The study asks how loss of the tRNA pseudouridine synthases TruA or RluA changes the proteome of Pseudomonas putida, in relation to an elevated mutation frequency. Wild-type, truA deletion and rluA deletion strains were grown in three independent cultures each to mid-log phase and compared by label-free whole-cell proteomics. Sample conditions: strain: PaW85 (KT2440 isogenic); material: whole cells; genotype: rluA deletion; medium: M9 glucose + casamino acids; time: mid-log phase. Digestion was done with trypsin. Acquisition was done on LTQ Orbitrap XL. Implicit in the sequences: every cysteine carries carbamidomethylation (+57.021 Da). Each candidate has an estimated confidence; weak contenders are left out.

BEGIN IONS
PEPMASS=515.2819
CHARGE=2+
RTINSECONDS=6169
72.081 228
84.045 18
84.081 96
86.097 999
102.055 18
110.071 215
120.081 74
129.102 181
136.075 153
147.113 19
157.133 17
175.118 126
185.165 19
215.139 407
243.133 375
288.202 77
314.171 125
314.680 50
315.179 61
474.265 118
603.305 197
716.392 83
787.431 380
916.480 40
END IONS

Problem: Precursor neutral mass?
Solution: Computed: 1028.549 Da. Method: (m/z − 1.00728) × 2.

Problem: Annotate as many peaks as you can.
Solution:
175.118: y1 +R
288.202: y2 +I
474.265: y4 +GE
603.305: y5 +E
716.392: y6 +L
787.431: y7 +A
916.480: y8 +E
243.133: b2 +LE
314.171: b3 +A
215.139: a2
84.045: immonium E-H2O
86.097: immonium L/I
102.055: immonium E

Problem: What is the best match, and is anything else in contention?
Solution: LEALEGEIR (near certain, 99%)

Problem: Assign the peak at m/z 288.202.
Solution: The annotation at m/z 288.202 is y2, which stands for the last 2 residues (IR), charge 1+.